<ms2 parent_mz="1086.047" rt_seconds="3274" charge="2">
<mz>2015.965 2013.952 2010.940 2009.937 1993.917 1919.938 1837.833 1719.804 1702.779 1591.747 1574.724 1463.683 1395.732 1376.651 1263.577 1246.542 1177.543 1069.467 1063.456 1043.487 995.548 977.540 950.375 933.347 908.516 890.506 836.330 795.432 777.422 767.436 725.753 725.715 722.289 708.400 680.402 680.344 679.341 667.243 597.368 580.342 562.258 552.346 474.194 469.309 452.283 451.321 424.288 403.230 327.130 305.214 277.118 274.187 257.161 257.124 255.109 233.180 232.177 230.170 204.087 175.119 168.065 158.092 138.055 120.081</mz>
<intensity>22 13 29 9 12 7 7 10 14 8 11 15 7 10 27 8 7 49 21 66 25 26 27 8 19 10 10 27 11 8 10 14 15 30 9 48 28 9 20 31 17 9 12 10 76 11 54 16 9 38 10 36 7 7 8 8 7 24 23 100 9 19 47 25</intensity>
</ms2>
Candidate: (tmtpro)-FQQSLSIINNC(cam)ANSDR (prob. 99%)
PTMs: a TMTpro tag on the N-terminus and carbamidomethylation on C11
Theoretical neutral mass: 2170.0762 Da
Intensity explained: 56%
Protein: Dedicator of cytokinesis protein 9 (Dock9, Q63603)
Location: 124-139
Measured neutral mass: 2170.079 Da
Residues the ladder does not order: A12-D15
Assigned peaks:
y1: 175.119
b1: 452.283
a1: 424.288
cleaved tag: 305.214
b2: 580.342
b3: 708.400
b4: 795.432
y8: 950.375
y11: 1263.577
b6-H2O: 977.540
immonium F: 120.081
b6: 995.548
y9: 1063.456
y1-NH3: 158.092
b5: 908.516
y5: 562.258
y13: 1463.683
y6: 722.289
y15-NH3: 1702.779
y4-NH3: 474.194
b4-H2O: 777.422
y14-NH3: 1574.724
b5-H2O: 890.506
y15: 1719.804
y7: 836.330
y12: 1376.651
a3: 680.402
a2: 552.346
y8-NH3: 933.347
y11-NH3: 1246.542
a4: 767.436
y14: 1591.747
internal QQ: 257.124

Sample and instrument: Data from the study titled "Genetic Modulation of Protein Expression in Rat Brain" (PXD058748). Sample organism: Rattus norvegicus. Conditions of this sample: material: whole brain. Enzyme used for proteolysis: trypsin. Peptides were fragmented with HCD and the spectra were recorded on Orbitrap Fusion.